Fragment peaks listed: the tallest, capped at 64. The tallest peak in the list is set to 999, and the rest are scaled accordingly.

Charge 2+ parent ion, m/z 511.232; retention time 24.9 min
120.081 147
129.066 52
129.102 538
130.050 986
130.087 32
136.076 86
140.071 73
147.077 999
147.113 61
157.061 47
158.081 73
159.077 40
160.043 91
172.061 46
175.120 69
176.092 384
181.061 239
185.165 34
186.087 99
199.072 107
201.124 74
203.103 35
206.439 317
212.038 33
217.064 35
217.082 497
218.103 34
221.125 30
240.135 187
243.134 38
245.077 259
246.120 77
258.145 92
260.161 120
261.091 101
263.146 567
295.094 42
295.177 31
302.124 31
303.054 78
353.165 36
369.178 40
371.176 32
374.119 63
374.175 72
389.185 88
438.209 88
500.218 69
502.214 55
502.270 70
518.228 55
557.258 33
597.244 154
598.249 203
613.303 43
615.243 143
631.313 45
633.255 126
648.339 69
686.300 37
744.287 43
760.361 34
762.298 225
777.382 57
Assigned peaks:
147.077 → y1
260.161 → y2
648.339 → y5
777.382 → y6
245.077 → b2
374.119 → b3
502.214 → b4
633.255 → b5
762.298 → b6
129.066 → y1-18
130.050 → y1-17
243.134 → y2-17
631.313 → y5-17
760.361 → y6-17
615.243 → b5-18
744.287 → b6-18
217.082 → a2
240.135 → EK-18 internal
258.145 → EK internal
261.091 → ME internal
371.176 → EKM-18 internal
374.175 → MEL internal
389.185 → EKM internal
502.270 → KMEL internal
518.228 → EEKM internal
Potential peptides:
1. DEEKMELQ: 50%
2. DEEKMEIQ: 50%
Leucine and isoleucine cannot be told apart here.

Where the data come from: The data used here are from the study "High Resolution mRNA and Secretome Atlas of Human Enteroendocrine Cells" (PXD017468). Biological source: Homo sapiens. Sample conditions: material: organoid conditioned medium; treatment: forskolin; dose: 10 µM; time: 24 h secretion after 5 days differentiation; extract: 10 kDa filtrate, endogenous peptides. Enzyme: trypsin. Note that the data were acquired on Q Exactive HF with HCD fragmentation.